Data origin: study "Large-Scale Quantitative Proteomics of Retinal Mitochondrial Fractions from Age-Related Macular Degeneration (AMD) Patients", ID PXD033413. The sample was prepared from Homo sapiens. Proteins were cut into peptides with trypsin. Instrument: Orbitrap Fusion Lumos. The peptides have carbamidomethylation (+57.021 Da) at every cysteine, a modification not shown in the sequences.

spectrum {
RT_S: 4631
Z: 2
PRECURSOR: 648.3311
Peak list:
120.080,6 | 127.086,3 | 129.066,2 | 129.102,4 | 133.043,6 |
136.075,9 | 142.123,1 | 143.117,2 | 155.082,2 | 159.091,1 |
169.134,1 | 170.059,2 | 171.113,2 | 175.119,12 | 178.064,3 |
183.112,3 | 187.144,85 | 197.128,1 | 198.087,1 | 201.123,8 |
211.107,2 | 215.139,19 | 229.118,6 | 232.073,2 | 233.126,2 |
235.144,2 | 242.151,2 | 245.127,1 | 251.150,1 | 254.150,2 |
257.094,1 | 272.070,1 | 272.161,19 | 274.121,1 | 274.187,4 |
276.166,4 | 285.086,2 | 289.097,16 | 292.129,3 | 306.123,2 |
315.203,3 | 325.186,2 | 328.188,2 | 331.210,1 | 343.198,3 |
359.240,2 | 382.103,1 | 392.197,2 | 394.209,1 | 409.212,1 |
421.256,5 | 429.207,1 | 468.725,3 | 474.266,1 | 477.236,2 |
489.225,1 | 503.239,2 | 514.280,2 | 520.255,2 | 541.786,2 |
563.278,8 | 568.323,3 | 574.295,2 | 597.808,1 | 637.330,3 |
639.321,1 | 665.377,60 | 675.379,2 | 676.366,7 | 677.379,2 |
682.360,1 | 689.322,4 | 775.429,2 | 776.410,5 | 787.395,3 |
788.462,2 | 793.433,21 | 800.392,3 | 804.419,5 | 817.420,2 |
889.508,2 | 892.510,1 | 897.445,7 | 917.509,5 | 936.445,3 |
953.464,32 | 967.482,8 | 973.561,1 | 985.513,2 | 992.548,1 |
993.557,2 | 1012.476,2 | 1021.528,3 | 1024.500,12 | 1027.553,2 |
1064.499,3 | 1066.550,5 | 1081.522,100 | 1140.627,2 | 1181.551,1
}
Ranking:
1. TLGACQPFFVR (0.99)
Modifications: only the fixed ones; Chemical formula: C59H90N16O15S; Precursor error: -1.2 ppm; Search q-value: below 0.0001; Protein match: Unconventional myosin-VIIa (MYO7A, Q13402); Position in protein: 624-634; Measured neutral mass: 1294.648 Da; Order not shown by the fragments: none
Fragment assignments: F immonium (120.080), int GA (129.066), C(cam) immonium (133.043), int LG-CO (143.117), int LG (171.113), y1 (175.119), a2 (187.144), b2-H2O (197.128), b2 (215.139), int AC (232.073), int LGA (242.151), int PF (245.127), b3-H2O (254.150), b3 (272.161), y2 (274.187), int CQ (289.097), a4 (315.203), b4-H2O (325.186), b4 (343.198), int PFF (392.197), int FFV (394.209), y3 (421.256), y7-NH3++ (468.725), y7++ (477.236), int QPFF (520.255), y4 (568.323), y10++ (597.808), precursor-H2O++ (639.321), y5 (665.377), y6-NH3 (776.410), y6 (793.433), y7-NH3 (936.445), y7 (953.464), y8 (1024.500), y9-NH3 (1064.499), y9 (1081.522)